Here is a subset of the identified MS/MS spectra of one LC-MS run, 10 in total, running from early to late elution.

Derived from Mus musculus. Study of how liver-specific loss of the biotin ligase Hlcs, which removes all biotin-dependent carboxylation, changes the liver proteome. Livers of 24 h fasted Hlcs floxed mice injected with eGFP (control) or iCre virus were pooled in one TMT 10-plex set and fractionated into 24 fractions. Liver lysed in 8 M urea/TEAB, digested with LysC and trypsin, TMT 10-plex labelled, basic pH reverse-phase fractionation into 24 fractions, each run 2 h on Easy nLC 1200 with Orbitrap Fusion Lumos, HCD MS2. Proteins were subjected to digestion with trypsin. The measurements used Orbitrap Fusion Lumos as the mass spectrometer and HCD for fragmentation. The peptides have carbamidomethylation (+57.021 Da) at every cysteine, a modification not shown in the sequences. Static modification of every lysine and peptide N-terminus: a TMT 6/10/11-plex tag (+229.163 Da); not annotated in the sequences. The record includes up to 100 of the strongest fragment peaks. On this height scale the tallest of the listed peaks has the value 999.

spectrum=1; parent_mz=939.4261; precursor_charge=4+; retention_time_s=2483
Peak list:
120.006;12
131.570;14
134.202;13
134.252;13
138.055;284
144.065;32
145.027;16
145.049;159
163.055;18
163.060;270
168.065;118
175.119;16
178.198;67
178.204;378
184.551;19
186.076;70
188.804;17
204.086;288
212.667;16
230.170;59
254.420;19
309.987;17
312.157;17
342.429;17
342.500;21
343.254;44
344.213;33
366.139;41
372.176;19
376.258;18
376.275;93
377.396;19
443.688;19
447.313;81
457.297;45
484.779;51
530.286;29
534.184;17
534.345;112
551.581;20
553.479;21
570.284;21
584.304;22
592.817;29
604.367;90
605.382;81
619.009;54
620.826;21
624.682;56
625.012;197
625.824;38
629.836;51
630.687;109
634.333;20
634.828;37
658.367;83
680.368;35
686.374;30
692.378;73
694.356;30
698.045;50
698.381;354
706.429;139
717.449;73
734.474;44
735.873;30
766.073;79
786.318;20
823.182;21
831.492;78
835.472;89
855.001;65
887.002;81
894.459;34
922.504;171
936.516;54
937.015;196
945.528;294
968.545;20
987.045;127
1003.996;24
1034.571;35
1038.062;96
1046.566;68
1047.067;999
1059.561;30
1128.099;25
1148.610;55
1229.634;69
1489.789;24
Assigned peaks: 376.275 = y(1) +K, 447.313 = y(2) +A, 534.345 = y(3) +S, 605.382 = y(4) +A, 706.429 = y(5) +T, 835.472 = y(6) +E, 922.504 = y(7) +S, 1059.561 = y(8) +H, 530.286 = y(8)(2+), 344.213 = b(1) +N, 457.297 = b(2) +L, 604.367 = b(3) +F, 717.449 = b(4) +L, 831.492 = b(5) +N, 968.545 = b(6) +H, 484.779 = b(6)(2+), 592.817 = b(8)(2+) +SE, 584.304 = b(8)-NH3(2+), 634.333 = b(9)-H2O(2+), 634.828 = b(9)-NH3(2+), 138.055 = HexNAc fragment oxonium, 144.065 = HexNAc fragment oxonium, 168.065 = HexNAc-2H2O oxonium, 186.076 = HexNAc-H2O oxonium, 204.086 = HexNAc oxonium, 366.139 = HexHexNAc oxonium, 630.687 = Y0(3+), 698.381 = Y1(3+), 766.073 = Y2(3+), 945.528 = Y0(2+), 1047.067 = Y1(2+), 1148.610 = Y2(2+), 1229.634 = Y3(2+), 230.170 = tag ion
Call: NLFLN(HexNAc2Hex9)HSETASAK [good, 90%]
Error: -0.0 ppm
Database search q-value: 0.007
Precursor neutral mass: 3753.675 Da
Residues the ladder does not order: none

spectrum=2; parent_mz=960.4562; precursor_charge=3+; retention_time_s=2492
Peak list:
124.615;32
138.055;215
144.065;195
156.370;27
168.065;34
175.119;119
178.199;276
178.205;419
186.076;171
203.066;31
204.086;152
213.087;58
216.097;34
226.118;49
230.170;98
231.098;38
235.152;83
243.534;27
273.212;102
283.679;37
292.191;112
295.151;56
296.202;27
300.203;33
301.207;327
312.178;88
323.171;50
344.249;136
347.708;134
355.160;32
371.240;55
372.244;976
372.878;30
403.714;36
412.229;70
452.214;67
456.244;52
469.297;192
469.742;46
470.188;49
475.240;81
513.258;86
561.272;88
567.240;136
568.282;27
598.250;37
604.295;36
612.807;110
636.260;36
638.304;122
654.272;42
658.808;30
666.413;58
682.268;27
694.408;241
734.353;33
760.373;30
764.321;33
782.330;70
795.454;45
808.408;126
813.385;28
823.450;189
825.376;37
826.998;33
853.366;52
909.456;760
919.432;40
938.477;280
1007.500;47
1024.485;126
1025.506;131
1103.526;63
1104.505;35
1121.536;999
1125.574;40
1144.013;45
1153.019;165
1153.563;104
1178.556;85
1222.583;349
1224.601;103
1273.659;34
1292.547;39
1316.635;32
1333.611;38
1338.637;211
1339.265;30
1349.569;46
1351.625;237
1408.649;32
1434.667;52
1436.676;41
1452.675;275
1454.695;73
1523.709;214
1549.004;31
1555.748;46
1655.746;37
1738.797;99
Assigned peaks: 175.119 = y(1) +R, 312.178 = y(2) +H, 475.240 = y(3) +Y, 638.304 = y(4) +Y, 808.408 = y(6) +GL, 909.456 = y(7) +T, 1024.485 = y(8) +D, 1121.536 = y(9) +P, 561.272 = y(9)(2+), 1222.583 = y(10) +T, 1351.625 = y(11) +E, 1452.675 = y(12) +T, 1523.709 = y(13) +A, 1738.797 = y(15) +SQ, 1153.019 = y(20)(2+), 301.207 = b(1) +A, 372.244 = b(2) +A, 469.297 = b(3) +P, 694.408 = b(5) +PQ, 823.450 = b(6) +E, 938.477 = b(7) +D, 1025.506 = b(8) +S, 1153.563 = b(9) +Q, 1224.601 = b(10) +A, 1454.695 = b(12) +TE, 1555.748 = b(13) +T, 295.151 = y(2)-NH3, 1103.526 = y(9)-H2O, 1333.611 = y(11)-H2O, 1434.667 = y(12)-H2O, 1144.013 = y(20)-H2O(2+), 1007.500 = b(8)-H2O, 1436.676 = b(12)-H2O, 273.212 = a(1), 344.249 = a(2), 666.413 = a(5), 795.454 = a(6), 1125.574 = a(9), 138.055 = HexNAc fragment oxonium, 144.065 = HexNAc fragment oxonium, 168.065 = HexNAc-2H2O oxonium, 186.076 = HexNAc-H2O oxonium, 204.086 = HexNAc oxonium, 1338.637 = Y0(2+), 203.066 = int(DS), 213.087 = int(PD), 216.097 = int(SQ), 226.118 = int(PQ), 231.098 = int(TE), 323.171 = int(PPQ), 355.160 = int(PQE), 452.214 = int(PPQE), 470.188 = int(PQED), 567.240 = int(PPQED), 654.272 = int(PPQEDS), 230.170 = tag ion
Call: AAPPQEDSQATETPDTGLYYHR with O-linked sugar of composition HexNAc1 (+203.079 Da); the site is not settled [good, 90%]
Precursor neutral mass: 2878.347 Da

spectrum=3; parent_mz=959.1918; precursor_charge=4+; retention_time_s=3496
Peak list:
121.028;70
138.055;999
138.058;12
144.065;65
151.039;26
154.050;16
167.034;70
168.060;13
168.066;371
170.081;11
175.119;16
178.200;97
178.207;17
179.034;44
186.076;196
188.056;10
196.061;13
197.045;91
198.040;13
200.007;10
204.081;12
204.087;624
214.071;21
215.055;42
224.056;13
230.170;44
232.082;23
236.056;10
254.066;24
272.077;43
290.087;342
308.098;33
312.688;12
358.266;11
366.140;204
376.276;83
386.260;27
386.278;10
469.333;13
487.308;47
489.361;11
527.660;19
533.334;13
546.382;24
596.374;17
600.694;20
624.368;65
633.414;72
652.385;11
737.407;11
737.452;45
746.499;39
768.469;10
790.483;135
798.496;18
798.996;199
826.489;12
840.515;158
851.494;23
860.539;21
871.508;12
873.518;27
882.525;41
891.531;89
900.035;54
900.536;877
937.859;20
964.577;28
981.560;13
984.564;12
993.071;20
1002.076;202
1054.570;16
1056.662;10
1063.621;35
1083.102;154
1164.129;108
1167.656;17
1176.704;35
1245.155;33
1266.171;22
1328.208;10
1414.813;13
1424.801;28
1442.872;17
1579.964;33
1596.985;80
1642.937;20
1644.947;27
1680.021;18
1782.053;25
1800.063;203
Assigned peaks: 376.276 = y(1) +K, 489.361 = y(2) +L, 546.382 = y(3) +G, 633.414 = y(4) +S, 746.499 = y(5) +I, 860.539 = y(6) +N, 386.260 = b(2) +GV, 487.308 = b(3) +T, 624.368 = b(4) +H, 312.688 = b(4)(2+), 737.452 = b(5) +L, 851.494 = b(6) +N, 964.577 = b(7) +I, 358.266 = a(2), 596.374 = a(4), 138.055 = HexNAc fragment oxonium, 144.065 = HexNAc fragment oxonium, 168.066 = HexNAc-2H2O oxonium, 186.076 = HexNAc-H2O oxonium, 204.087 = HexNAc oxonium, 290.087 = NeuGc-H2O oxonium, 308.098 = NeuGc oxonium, 366.140 = HexHexNAc oxonium, 600.694 = Y1(3+), 798.996 = Y0(2+), 900.536 = Y1(2+), 1002.076 = Y2(2+), 1083.102 = Y3(2+), 1164.129 = Y4(2+), 1245.155 = Y5(2+), 1596.985 = Y0, 1800.063 = Y1, 230.170 = tag ion
Call: GVTHLN(HexNAc4Hex5NeuGc2)ISGLK [good, 90%]
Error: -0.2 ppm
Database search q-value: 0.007
Precursor neutral mass: 3832.738 Da
Residues the ladder does not order: G1-V2

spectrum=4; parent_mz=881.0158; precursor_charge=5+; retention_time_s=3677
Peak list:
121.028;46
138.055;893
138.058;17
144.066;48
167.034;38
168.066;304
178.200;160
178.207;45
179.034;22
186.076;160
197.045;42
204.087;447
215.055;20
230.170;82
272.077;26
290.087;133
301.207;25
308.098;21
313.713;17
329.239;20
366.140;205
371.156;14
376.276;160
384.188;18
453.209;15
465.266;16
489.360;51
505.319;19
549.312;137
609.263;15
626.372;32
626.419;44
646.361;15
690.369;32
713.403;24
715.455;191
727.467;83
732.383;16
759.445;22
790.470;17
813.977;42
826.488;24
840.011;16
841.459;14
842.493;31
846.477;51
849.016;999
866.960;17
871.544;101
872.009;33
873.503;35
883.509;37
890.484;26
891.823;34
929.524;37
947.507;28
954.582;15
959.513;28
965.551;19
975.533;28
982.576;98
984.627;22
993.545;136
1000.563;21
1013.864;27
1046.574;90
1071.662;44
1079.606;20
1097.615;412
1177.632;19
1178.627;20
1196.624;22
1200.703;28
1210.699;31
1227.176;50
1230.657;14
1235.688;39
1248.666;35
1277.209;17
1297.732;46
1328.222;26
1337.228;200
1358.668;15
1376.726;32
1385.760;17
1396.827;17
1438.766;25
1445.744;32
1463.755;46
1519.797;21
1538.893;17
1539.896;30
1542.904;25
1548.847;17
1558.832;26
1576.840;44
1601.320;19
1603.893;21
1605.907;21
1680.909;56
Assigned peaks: 376.276 = y(1) +K, 489.360 = y(2) +L, 626.419 = y(3) +H, 313.713 = y(3)(2+), 727.467 = y(4) +T, 842.493 = y(5) +D, 929.524 = y(6) +S, 465.266 = y(6)(2+), 1000.563 = y(7) +A, 1097.615 = y(8) +P, 549.312 = y(8)(2+), 1210.699 = y(9) +L, 1297.732 = y(10) +S, 713.403 = y(11)(2+) +Q, 1680.909 = y(14) +PSA, 329.239 = b(1) +V, 790.470 = b(5), 1079.606 = y(8)-H2O, 626.372 = b(4)-NH3, 138.055 = HexNAc fragment oxonium, 144.066 = HexNAc fragment oxonium, 168.066 = HexNAc-2H2O oxonium, 186.076 = HexNAc-H2O oxonium, 204.087 = HexNAc oxonium, 290.087 = NeuGc-H2O oxonium, 308.098 = NeuGc oxonium, 366.140 = HexHexNAc oxonium, 891.823 = Y1(3+), 959.513 = Y2(3+), 1235.688 = Y0(2+), 1337.228 = Y1(2+), 1438.766 = Y2(2+), 1519.797 = Y3(2+), 371.156 = int(PASD), 384.188 = int(PSAQ), 609.263 = int(PASDTH), 230.170 = tag ion
Call: VN(HexNAc4Hex5NeuGc1)LSFPSAQSLPASDTHLK with an M+1 precursor [good, 90%]
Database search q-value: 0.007
Precursor neutral mass: 4400.043 Da (M+1 peak)
Residues the ladder does not order: N2-F5, P6-A8

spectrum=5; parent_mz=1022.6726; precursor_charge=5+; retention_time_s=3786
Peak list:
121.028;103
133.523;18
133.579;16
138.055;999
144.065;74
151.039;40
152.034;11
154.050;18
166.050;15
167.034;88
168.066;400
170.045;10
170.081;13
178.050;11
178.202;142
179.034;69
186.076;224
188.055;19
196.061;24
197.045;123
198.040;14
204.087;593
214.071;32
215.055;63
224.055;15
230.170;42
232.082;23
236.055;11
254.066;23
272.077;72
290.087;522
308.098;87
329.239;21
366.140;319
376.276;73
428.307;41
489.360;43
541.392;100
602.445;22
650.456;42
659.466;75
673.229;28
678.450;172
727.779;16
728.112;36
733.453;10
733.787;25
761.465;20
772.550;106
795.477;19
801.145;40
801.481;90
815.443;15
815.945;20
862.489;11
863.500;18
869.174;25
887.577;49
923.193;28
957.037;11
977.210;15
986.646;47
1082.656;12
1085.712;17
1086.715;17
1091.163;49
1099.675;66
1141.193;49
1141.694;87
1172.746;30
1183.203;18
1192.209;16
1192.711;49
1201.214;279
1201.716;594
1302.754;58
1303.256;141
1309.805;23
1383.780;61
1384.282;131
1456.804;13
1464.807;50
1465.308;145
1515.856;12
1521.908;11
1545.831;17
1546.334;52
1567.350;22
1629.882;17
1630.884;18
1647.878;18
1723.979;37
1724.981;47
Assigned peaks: 376.276 = y(1) +K, 489.360 = y(2) +I, 602.445 = y(3) +L, 659.466 = y(4) +G, 772.550 = y(5) +I, 887.577 = y(6) +D, 986.646 = y(7) +V, 1085.712 = y(8) +V, 1172.746 = y(9) +S, 1309.805 = y(10) +H, 329.239 = b(1) +V, 428.307 = b(2) +V, 541.392 = b(3) +L, 678.450 = b(4) +H, 650.456 = a(4), 138.055 = HexNAc fragment oxonium, 144.065 = HexNAc fragment oxonium, 168.066 = HexNAc-2H2O oxonium, 186.076 = HexNAc-H2O oxonium, 204.087 = HexNAc oxonium, 290.087 = NeuGc-H2O oxonium, 308.098 = NeuGc oxonium, 366.140 = HexHexNAc oxonium, 733.453 = Y0(3+), 801.145 = Y1(3+), 1099.675 = Y0(2+), 1201.214 = Y1(2+), 1302.754 = Y2(2+), 1383.780 = Y3(2+), 1464.807 = Y4(2+), 1545.831 = Y5(2+), 230.170 = tag ion, 733.787 = Y0(3+) 13C, 801.481 = Y1(3+) 13C, 1086.715 = y(8) 13C, 1201.716 = Y1(2+) 13C, 1303.256 = Y2(2+) 13C, 1384.282 = Y3(2+) 13C, 1465.308 = Y4(2+) 13C, 1546.334 = Y5(2+) 13C
Call: VVLHPN(HexNAc5Hex6NeuGc3)HSVVDIGLIK with an M+2 precursor [good, 90%]
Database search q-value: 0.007
Precursor neutral mass: 5108.327 Da (M+2 peak)
Residues the ladder does not order: P5-N6

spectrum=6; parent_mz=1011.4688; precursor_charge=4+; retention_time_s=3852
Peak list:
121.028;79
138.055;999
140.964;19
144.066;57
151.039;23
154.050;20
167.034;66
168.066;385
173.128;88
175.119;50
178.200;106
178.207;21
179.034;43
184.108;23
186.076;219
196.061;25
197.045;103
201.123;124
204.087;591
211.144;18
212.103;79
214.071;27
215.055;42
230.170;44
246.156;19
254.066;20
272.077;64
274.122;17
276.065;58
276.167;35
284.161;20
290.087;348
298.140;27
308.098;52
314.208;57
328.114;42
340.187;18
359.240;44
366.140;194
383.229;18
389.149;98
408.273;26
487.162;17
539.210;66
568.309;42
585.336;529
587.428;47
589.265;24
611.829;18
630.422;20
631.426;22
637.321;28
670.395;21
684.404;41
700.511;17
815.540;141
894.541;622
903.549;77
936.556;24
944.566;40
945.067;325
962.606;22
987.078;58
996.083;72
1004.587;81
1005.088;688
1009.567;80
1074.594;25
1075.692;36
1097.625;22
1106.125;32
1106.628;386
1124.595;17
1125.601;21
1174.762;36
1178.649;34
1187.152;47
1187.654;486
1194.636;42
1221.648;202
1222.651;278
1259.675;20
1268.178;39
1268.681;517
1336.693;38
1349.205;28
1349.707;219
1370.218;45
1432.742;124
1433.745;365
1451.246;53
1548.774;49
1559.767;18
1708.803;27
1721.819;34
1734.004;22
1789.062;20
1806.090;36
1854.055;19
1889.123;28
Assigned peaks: 175.119 = y(1) +R, 276.167 = y(2) +T, 587.428 = b(1) +K, 700.511 = b(2) +L, 815.540 = b(3) +D, 408.273 = b(3)(2+), 962.606 = b(4) +F, 1075.692 = b(5) +I, 1174.762 = b(6) +V, 138.055 = HexNAc fragment oxonium, 144.066 = HexNAc fragment oxonium, 168.066 = HexNAc-2H2O oxonium, 186.076 = HexNAc-H2O oxonium, 204.087 = HexNAc oxonium, 290.087 = NeuGc-H2O oxonium, 308.098 = NeuGc oxonium, 366.140 = HexHexNAc oxonium, 670.395 = Y1(3+), 903.549 = Y0(2+), 1005.088 = Y1(2+), 1106.628 = Y2(2+), 1187.654 = Y3(2+), 1268.681 = Y4(2+), 1349.707 = Y5(2+), 1806.090 = Y0, 230.170 = tag ion
Call: KLDFIVLN(HexNAc4Hex5NeuGc2)ETR [good, 90%]
Error: +0.5 ppm
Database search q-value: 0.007
Precursor neutral mass: 4041.846 Da
Residues the ladder does not order: L7-E9

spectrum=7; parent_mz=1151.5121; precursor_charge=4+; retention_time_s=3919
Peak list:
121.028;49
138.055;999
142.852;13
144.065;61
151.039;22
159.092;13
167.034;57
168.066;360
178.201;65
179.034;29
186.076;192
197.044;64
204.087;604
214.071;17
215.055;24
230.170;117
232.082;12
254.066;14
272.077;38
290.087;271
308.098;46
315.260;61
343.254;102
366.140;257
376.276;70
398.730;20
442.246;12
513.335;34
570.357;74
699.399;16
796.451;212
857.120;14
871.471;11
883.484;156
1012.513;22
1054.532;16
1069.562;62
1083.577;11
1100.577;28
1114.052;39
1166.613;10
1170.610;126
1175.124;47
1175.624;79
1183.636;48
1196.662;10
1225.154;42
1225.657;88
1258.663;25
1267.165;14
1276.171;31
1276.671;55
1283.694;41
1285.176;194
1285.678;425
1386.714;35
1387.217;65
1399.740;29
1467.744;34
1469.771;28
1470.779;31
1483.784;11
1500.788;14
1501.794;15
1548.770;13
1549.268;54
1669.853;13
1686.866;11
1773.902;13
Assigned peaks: 376.276 = y(1) +K, 513.335 = y(2) +H, 570.357 = y(3) +G, 699.399 = y(4) +E, 796.451 = y(5) +P, 398.730 = y(5)(2+), 883.484 = y(6) +S, 442.246 = y(6)(2+), 1069.562 = y(7) +W, 1170.610 = y(8) +T, 1283.694 = y(9) +I, 1469.771 = y(10) +W, 1012.513 = y(15)(2+), 343.254 = b(1) +I, 1083.577 = b(7), 1196.662 = b(8) +I, 1483.784 = b(10) +TW, 315.260 = a(1), 138.055 = HexNAc fragment oxonium, 144.065 = HexNAc fragment oxonium, 168.066 = HexNAc-2H2O oxonium, 186.076 = HexNAc-H2O oxonium, 204.087 = HexNAc oxonium, 290.087 = NeuGc-H2O oxonium, 308.098 = NeuGc oxonium, 366.140 = HexHexNAc oxonium, 857.120 = Y1(3+), 1183.636 = Y0(2+), 1285.176 = Y1(2+), 1386.714 = Y2(2+), 1467.744 = Y3(2+), 1548.770 = Y4(2+), 159.092 = Imm-W, 230.170 = tag ion, 1285.678 = Y1(2+) 13C, 1387.217 = Y2(2+) 13C, 1470.779 = y(10) 13C
Call: IPN(HexNAc4Hex5NeuGc2)NTQWITWSPEGHK [good, 90%]
Error: -0.3 ppm
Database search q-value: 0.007
Precursor neutral mass: 4602.019 Da
Residues the ladder does not order: P2-Q6

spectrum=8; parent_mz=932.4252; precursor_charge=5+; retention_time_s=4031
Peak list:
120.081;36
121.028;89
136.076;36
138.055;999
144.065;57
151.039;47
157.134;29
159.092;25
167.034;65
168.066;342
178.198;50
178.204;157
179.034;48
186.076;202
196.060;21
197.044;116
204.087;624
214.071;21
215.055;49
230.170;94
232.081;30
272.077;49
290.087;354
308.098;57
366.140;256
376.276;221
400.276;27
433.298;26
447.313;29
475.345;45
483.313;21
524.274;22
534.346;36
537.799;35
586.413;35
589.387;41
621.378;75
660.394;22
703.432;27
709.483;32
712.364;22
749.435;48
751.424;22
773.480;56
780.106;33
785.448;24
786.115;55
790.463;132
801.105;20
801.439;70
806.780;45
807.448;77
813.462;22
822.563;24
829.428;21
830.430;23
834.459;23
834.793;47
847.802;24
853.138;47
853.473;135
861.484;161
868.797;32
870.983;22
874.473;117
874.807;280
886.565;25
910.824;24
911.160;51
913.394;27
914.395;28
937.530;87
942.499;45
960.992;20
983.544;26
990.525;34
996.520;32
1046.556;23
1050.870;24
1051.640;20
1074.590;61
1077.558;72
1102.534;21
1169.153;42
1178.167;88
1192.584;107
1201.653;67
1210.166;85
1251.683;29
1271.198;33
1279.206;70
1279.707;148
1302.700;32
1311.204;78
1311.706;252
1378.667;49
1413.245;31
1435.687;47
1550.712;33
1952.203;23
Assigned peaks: 376.276 = y(1) +K, 475.345 = y(2) +V, 589.387 = y(3) +N, 703.432 = y(4) +N, 790.463 = y(5) +S, 937.530 = y(6) +F, 1074.590 = y(7) +H, 537.799 = y(7)(2+), 400.276 = b(2) +GL, 660.394 = b(4) +M(ox)L, 773.480 = b(5) +L, 886.565 = b(6) +L, 483.313 = b(3)-CH4SO, 709.483 = b(5)-CH4SO, 822.563 = b(6)-CH4SO, 1051.640 = b(8)-CH4SO, 138.055 = HexNAc fragment oxonium, 144.065 = HexNAc fragment oxonium, 168.066 = HexNAc-2H2O oxonium, 186.076 = HexNAc-H2O oxonium, 204.087 = HexNAc oxonium, 366.140 = HexHexNAc oxonium, 806.780 = Y0(3+), 874.473 = Y1(3+), 1311.204 = Y1(2+), 120.081 = Imm-F, 230.170 = tag ion, 874.807 = Y1(3+) 13C
Call: GLM(ox)LLLNDTQHFSNNVK plus an N-glycan near 2239 Da; its composition is open, taking the precursor as the M+1 isotope peak [good, 90%]
Precursor neutral mass: 4657.090 Da

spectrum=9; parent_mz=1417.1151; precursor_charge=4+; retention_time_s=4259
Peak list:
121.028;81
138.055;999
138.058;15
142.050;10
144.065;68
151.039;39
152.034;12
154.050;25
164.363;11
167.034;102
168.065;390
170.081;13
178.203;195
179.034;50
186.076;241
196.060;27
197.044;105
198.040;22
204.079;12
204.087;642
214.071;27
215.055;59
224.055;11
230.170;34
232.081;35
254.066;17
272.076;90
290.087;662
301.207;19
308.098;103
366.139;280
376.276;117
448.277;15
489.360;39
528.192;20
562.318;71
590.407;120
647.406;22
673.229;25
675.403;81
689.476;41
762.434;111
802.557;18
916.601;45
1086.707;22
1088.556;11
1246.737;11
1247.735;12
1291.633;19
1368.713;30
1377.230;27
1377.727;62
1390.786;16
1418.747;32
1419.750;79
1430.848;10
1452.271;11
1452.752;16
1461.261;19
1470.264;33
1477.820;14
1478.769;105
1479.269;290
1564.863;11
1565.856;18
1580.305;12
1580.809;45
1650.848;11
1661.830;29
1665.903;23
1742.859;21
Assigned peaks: 376.276 = y(1) +K, 489.360 = y(2) +L, 590.407 = y(3) +T, 689.476 = y(4) +V, 802.557 = y(5) +L, 916.601 = y(6) +N, 1086.707 = y(8) +GI, 1246.737 = y(9) +C, 1390.786 = y(11) +GS, 1477.820 = y(12) +S, 1564.863 = y(13) +S, 1665.903 = y(14) +T, 301.207 = b(1) +A, 448.277 = b(2) +F, 562.318 = b(3) +N, 675.403 = b(4) +I, 762.434 = b(5) +S, 1088.556 = b(8) +PND, 647.406 = a(4), 138.055 = HexNAc fragment oxonium, 144.065 = HexNAc fragment oxonium, 168.065 = HexNAc-2H2O oxonium, 186.076 = HexNAc-H2O oxonium, 204.087 = HexNAc oxonium, 290.087 = NeuGc-H2O oxonium, 308.098 = NeuGc oxonium, 366.139 = HexHexNAc oxonium, 528.192 = Hex2HexNAc oxonium, 1377.230 = Y0(2+), 1478.769 = Y1(2+), 1580.305 = Y2(2+), 230.170 = tag ion, 1247.735 = y(9) 13C, 1377.727 = Y0(2+) 13C, 1479.269 = Y1(2+) 13C, 1565.856 = y(13) 13C
Call: AFNISPNDTSSGSCGINLVTLK, glycosylated (about 2910 Da of glycan, composition uncertain), taking the precursor as the M+2 isotope peak [good, 90%]
Precursor neutral mass: 5664.431 Da

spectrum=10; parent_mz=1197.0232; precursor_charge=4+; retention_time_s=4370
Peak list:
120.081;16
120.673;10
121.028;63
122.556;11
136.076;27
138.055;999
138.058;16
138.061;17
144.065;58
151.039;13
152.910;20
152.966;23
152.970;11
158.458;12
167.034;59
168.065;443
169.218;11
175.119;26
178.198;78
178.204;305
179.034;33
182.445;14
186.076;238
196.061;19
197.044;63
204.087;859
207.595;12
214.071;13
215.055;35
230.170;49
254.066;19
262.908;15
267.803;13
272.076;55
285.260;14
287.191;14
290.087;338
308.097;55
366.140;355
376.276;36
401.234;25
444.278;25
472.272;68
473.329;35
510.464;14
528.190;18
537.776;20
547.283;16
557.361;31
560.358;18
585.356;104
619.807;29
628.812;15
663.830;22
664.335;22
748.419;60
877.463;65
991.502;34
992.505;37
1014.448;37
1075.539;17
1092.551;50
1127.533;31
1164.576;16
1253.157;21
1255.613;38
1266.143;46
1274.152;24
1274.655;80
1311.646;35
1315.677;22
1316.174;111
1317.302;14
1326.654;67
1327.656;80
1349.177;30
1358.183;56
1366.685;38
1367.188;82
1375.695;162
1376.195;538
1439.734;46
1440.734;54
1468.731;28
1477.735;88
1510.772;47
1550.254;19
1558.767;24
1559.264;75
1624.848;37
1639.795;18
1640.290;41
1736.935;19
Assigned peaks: 175.119 = y(1) +R, 287.191 = b(1) +G, 401.234 = b(2) +N, 472.272 = b(3) +A, 585.356 = b(4) +L, 748.419 = b(5) +Y, 877.463 = b(6) +E, 991.502 = b(7) +N, 1092.551 = b(8) +T, 1255.613 = b(9) +Y, 1326.654 = b(10) +A, 1439.734 = b(11) +L, 1510.772 = b(12) +A, 1736.935 = b(14) +IL, 444.278 = a(3), 557.361 = a(4), 138.055 = HexNAc fragment oxonium, 144.065 = HexNAc fragment oxonium, 168.065 = HexNAc-2H2O oxonium, 186.076 = HexNAc-H2O oxonium, 204.087 = HexNAc oxonium, 290.087 = NeuGc-H2O oxonium, 308.097 = NeuGc oxonium, 366.140 = HexHexNAc oxonium, 528.190 = Hex2HexNAc oxonium, 1274.152 = Y0(2+), 1375.695 = Y1(2+), 136.076 = Imm-Y, 230.170 = tag ion, 992.505 = b(7) 13C, 1274.655 = Y0(2+) 13C, 1327.656 = b(10) 13C, 1376.195 = Y1(2+) 13C, 1440.734 = b(11) 13C
Call: GNALYENTYALAILSNYGTN(HexNAc4Hex5NeuGc2)R with an M+1 precursor [good, 90%]
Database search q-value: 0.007
Precursor neutral mass: 4784.064 Da (M+1 peak)
Residues the ladder does not order: S15-N20